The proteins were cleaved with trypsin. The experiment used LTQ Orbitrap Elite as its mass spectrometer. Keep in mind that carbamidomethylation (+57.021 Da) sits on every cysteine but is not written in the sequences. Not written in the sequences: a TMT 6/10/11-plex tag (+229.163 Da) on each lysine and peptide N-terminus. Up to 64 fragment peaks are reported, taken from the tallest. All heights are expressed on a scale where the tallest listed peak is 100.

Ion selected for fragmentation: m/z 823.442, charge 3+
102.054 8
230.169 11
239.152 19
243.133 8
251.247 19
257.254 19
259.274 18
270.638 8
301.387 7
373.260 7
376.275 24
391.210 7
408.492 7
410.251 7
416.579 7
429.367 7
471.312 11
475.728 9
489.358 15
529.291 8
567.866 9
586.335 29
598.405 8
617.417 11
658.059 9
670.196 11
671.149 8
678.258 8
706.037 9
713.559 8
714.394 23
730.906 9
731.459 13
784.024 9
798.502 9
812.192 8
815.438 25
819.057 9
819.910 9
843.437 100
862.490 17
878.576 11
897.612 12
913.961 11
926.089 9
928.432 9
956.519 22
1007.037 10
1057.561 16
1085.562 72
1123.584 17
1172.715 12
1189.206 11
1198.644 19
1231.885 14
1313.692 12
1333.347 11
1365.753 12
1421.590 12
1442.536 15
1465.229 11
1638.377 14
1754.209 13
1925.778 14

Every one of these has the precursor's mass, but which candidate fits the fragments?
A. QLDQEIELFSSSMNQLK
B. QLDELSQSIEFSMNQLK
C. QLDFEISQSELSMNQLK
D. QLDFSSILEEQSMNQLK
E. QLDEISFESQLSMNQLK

The answer is A.

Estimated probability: 0.99
Fragment ions:
| m/z | ion |
|---|---|
| 843.437 | b(5) |
| 1085.562 | b(7) |
| 586.335 | b(3) |
| 815.438 | a(5) |
| 376.275 | y(1) |
| 714.394 | b(4) |
| 956.519 | b(6) |
| 1198.644 | b(8) |
| 862.490 | y(5) |
| 1123.584 | y(8) |
| 1057.561 | a(7) |
| 489.358 | y(2) |
| 731.459 | y(4) |
| 230.169 | tag ion |
| 617.417 | y(3) |
| 471.312 | b(2) |
| 102.054 | immonium E |
| 243.133 | int(EI) |